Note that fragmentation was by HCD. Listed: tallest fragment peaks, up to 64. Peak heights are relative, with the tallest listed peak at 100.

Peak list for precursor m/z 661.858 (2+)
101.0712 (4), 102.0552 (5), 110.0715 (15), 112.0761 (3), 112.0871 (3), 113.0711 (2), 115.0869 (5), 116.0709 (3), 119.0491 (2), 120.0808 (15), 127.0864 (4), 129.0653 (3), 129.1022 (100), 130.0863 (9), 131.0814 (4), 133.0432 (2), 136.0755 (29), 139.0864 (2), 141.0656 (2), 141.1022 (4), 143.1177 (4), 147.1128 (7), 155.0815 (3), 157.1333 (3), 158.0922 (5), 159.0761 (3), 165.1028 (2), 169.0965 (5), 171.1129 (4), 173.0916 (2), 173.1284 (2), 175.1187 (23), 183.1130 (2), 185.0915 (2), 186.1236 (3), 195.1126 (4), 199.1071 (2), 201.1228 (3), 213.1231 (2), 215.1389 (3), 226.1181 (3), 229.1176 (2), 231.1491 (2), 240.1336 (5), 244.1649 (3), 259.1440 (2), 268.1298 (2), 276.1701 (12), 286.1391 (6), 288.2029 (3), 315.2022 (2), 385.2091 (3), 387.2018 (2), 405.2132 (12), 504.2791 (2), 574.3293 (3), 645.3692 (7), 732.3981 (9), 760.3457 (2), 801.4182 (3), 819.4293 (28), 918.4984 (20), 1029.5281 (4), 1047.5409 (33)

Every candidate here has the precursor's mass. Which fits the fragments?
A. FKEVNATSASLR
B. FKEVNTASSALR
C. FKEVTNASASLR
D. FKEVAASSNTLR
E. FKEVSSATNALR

Choice E (FKEVSSATNALR). b and y ions with a match: 8 for A, 8 for B, 8 for C, 8 for D and 11 for E.

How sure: very strong, 99%
Peaks accounted for:
- 102.0552: imm(E)
- 112.0871: imm(R-NH3)
- 120.0808: imm(F)
- 158.0922: y1-NH3
- 175.1187: y1
- 259.1440: b2-NH3
- 276.1701: b2
- 288.2029: y2
- 387.2018: b3-H2O
- 405.2132: b3
- 504.2791: b4
- 574.3293: y5
- 645.3692: y6
- 732.3981: y7
- 801.4182: y8-H2O
- 819.4293: y8
- 918.4984: y9
- 1029.5281: y10-H2O
- 1047.5409: y10